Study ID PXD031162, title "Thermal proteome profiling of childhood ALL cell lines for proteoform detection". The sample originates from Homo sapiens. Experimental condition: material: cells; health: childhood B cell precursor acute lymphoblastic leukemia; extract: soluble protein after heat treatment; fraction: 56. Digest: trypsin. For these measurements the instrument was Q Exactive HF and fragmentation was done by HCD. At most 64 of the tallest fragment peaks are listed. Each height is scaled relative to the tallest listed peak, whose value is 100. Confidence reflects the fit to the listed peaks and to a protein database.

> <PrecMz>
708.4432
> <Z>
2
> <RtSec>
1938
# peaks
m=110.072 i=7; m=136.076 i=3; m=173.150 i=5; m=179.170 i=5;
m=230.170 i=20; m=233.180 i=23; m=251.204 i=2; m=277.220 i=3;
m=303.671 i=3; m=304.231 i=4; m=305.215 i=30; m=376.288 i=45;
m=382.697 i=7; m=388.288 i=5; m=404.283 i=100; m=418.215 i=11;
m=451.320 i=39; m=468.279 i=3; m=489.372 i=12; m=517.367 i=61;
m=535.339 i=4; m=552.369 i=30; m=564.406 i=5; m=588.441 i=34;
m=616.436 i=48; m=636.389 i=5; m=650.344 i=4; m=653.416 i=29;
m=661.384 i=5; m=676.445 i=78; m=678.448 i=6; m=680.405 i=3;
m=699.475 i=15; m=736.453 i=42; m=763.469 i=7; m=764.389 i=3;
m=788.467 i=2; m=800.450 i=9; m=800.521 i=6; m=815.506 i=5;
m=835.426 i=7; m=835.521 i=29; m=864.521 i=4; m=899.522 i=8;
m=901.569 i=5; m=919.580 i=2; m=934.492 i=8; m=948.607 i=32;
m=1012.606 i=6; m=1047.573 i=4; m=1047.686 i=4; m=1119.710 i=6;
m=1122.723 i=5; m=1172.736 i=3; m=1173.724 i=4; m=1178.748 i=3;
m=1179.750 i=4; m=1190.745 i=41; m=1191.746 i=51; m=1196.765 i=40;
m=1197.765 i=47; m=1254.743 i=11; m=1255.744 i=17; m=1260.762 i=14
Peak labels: y1 at 451.32, y2 at 552.37, y3 at 653.42, y4 at 800.45, y5 at 899.52, y6 at 1012.61, b1 at 404.28, b2 at 517.37, b3 at 616.44, b4 at 763.47, b5 at 864.52, y2-17 at 535.34, y3-17 at 636.39, y4-64 at 736.45, y5-64 at 835.52, y6-64 at 948.61, b4-64 at 699.48, b5-64 at 800.52, b6-64 at 901.57, a1 at 376.29, a2 at 489.37, a3 at 588.44, prec-64^2 at 676.45, cleaved tag at 305.22
Best match: [+304.2071]-VIVM[+15.9949]TTK[+304.2071] (high)
Formula: C51[13C]14H116N10[15N]4O17S
Monoisotopic mass: 1414.8715 Da
Error: +0.3 ppm
From protein: Tyrosine-protein phosphatase non-receptor type 11 (PTPN11, Q06124)
Location: 352-358
Order not shown by the fragments: none